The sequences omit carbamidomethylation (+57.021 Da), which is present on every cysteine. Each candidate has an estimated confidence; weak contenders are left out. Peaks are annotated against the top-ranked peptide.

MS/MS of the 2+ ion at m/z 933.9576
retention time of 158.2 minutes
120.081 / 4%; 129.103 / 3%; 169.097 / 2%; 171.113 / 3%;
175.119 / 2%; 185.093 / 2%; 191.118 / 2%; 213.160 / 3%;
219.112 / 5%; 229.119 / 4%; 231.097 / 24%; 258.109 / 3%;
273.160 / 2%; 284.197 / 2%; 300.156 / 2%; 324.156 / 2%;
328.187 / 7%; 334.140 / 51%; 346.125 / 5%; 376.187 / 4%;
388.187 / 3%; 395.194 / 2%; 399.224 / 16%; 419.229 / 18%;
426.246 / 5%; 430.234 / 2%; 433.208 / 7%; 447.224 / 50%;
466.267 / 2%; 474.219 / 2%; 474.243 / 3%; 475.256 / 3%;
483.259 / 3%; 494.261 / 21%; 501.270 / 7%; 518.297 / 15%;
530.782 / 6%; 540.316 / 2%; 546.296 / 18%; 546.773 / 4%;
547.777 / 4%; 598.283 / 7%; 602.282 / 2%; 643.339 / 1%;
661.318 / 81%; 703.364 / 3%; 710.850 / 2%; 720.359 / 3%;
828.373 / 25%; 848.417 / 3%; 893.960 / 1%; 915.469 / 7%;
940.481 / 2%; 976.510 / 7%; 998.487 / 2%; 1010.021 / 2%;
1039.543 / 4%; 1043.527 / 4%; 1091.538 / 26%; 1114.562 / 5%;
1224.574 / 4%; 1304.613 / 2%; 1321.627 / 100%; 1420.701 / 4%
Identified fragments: imm(F) at 120.081, AV internal at 171.113, a2 at 191.118, LV internal at 213.160, b2 at 219.112, DL internal at 229.119, y2 at 231.097, EQ internal at 258.109, EAV internal at 300.156, PPE internal at 324.156, DLV internal at 328.187, b3 at 334.140, y3 at 346.125, FDL internal at 376.187, PPEA internal at 395.194, a4 at 419.229, b4 at 447.224, y4 at 474.219, FDLV internal at 475.256, PEQK internal at 483.259, PPEAV internal at 494.261, a5 at 518.297, b5 at 546.296, PEQKD internal at 598.283, y5 at 602.282, b6 at 643.339, y12(2+) at 661.318, y13(2+) at 710.850, y7 at 828.373, b9 at 940.481, y9 at 998.487, b10 at 1039.543, y11 at 1224.574, y12-NH3 at 1304.613, y12 at 1321.627, y13 at 1420.701
Leading candidate: AFDLVPPEAVPEQKDPD
Probability correct: 99%
Mods: none
Chemical formula: C84H127N19O29
Calculated mass: 1865.9047 Da
Error: -2.2 ppm
Matched intensity: 79%
Species: Homo sapiens
Measured neutral mass: 1865.901 Da
Stretches of unproven order: A1-F2, P7-E8, P11-E12, P16-D17

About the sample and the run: Source organism: Homo sapiens. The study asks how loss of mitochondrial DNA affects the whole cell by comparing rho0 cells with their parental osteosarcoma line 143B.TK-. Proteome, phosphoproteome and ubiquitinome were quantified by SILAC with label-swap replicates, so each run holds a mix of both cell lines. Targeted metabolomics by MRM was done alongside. Recorded for this sample: material: cells; strain: 143B.TK- and its rho0 derivative (mixed); method: SILAC labelling, Q Exactive; silac mix: rho0 cells versus parental 143B.TK- cells. The peptide ions were fragmented by HCD.